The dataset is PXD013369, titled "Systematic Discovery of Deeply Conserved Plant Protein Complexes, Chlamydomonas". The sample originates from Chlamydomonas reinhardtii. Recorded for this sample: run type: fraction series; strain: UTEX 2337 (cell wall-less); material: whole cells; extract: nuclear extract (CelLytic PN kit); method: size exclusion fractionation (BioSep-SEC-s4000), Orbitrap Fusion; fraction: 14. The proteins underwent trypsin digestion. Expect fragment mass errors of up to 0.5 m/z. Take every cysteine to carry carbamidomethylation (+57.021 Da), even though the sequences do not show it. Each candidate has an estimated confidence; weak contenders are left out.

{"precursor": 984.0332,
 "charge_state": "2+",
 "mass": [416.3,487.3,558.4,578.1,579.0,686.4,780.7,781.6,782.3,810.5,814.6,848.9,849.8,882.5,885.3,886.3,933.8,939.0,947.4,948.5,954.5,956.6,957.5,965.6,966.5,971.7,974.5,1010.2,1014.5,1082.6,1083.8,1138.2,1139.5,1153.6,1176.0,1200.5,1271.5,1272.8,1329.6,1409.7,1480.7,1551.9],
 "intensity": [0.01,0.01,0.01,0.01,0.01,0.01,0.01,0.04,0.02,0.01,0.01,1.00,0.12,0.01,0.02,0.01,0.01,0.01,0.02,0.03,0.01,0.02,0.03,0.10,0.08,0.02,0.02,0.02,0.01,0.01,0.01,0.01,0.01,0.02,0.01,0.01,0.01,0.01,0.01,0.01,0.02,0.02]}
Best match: AALVLGLEDAEAQQAALQR
Confidence: probable, 90%
Molecular formula: C84H143N25O29; Monoisotopic mass: 1966.0484 Da; Precursor error: +1.8 ppm; Share of listed intensity explained: 9%; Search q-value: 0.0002; Neutral mass: 1966.052 Da
Fragment matches: 487.3: y4; 686.4: y6; 882.5: b9; 885.3: y8; 886.3: y8+i; 948.5: y18(2+); 1082.6: b11; 1153.6: b12; 1409.7: b14; 1480.7: b15